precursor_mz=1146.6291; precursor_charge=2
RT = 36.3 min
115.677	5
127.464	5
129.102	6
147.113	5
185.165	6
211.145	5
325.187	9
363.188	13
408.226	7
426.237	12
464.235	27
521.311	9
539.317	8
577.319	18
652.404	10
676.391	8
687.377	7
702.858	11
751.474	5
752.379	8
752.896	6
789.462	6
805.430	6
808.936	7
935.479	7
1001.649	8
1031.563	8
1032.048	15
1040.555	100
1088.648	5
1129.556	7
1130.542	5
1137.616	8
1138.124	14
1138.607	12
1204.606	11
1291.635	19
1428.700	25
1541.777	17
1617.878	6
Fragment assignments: [(147.113, "y1 +K"), (363.188, "y3 +SE"), (464.235, "y4 +T"), (577.319, "y5 +I"), (676.391, "y6 +V"), (805.430, "y7 +E"), (1204.606, "y11"), (1291.635, "y12 +S"), (1428.700, "y13 +H"), (1541.777, "y14 +L"), (935.479, "y17++ +NTI"), (1040.555, "y19++ +PL"), (751.474, "b7"), (1088.648, "b10 +LHS"), (808.936, "b15++"), (129.102, "y1-H2O"), (185.165, "a2"), (1137.616, "precursor-H2O++"), (1138.124, "precursor-NH3++"), (211.145, "internal PL"), (325.187, "internal PLN"), (426.237, "internal PLNT"), (539.317, "internal PLNTI"), (652.404, "internal PLNTIL")]
Rank 1: LVPLNTILHSGDQVEVITSEK
Assignment confidence: very strong
Runners-up: nothing close
Modified residues: none
Chemical formula: C101H170N26O34
Calculated mass: 2291.2373 Da
Mass error: +2.8 ppm
Explained intensity: 74%
Bond coverage: 12 of 20
Protein's organism: Cellulophaga lytica
Precursor neutral mass: 2291.244 Da
Order taken from the database: L1-V2, P3-L4, N5-I7, G11-V14, S19-E20

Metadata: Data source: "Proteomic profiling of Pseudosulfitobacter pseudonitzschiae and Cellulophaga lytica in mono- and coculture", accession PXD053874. Species in the dataset: Cellulophaga lytica and Pseudosulfitobacter pseudonitzschiae. Sample conditions: material: cells from agar colonies; medium: RMAR agar (1.2% agar). Digestion enzyme: trypsin. The measurements used Orbitrap Exploris 480 as the mass spectrometer and HCD for fragmentation.